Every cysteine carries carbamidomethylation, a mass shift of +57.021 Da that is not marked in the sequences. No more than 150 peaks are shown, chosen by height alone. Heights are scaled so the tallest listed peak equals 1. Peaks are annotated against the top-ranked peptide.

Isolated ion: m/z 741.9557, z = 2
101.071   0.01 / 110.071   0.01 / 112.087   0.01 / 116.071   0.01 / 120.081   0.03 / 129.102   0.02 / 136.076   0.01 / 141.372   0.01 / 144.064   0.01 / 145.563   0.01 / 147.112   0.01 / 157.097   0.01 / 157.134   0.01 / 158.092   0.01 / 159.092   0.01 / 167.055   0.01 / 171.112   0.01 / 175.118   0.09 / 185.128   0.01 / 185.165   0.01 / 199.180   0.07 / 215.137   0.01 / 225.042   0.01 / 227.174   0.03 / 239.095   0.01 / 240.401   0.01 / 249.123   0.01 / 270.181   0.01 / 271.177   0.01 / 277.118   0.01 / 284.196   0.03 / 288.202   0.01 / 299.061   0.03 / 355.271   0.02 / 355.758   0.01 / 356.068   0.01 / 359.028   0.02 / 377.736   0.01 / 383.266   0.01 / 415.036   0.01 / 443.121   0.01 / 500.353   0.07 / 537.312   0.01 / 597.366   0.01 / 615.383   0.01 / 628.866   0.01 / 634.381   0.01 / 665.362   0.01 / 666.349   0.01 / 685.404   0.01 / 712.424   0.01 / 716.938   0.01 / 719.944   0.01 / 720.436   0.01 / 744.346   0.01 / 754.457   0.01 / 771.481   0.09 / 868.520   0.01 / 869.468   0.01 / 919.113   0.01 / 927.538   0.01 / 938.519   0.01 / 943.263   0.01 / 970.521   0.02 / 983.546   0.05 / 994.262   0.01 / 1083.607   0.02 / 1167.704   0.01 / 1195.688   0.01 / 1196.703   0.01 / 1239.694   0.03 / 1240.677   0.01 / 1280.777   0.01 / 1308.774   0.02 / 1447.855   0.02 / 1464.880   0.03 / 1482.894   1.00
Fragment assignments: y1 +R at 175.12, y2 +I at 288.20, y4 +LV at 500.35, y5 +D at 615.38, y6 +R at 771.48, y11++ at 628.87, y12++ +L at 685.40, b2 +LL at 227.17, b3 +G at 284.20, b4 +V at 383.27, b7 +ITD at 712.42, b8 +R at 868.52, b9 +D at 983.55, b11 +LV at 1195.69, b12 +I at 1308.77, y1-NH3 at 158.09, y2-NH3 at 271.18, y5-H2O at 597.37, y6-NH3 at 754.46, y8-NH3 at 970.52, y9-NH3 at 1083.61, y11-NH3 at 1239.69, a2 at 199.18, a4 at 355.27, a11 at 1167.70, precursor at 1482.89, LGV internal at 270.18, R-NH3 immonium at 112.09
Candidate: LLGVITDRDLVIR
Probability correct: 0.99
Other possibilities: none close
Molecular formula: C66H119N19O19
Monoisotopic mass: 1481.8930 Da
Precursor mass error: +2.6 ppm
Stretches of unproven order: I5-D7, L10-V11

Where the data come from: Peptides were produced with trypsin as the protease. Measured on Q Exactive. Multiply charged fragments may be listed at their singly charged m/z, since the data were charge-deconvoluted.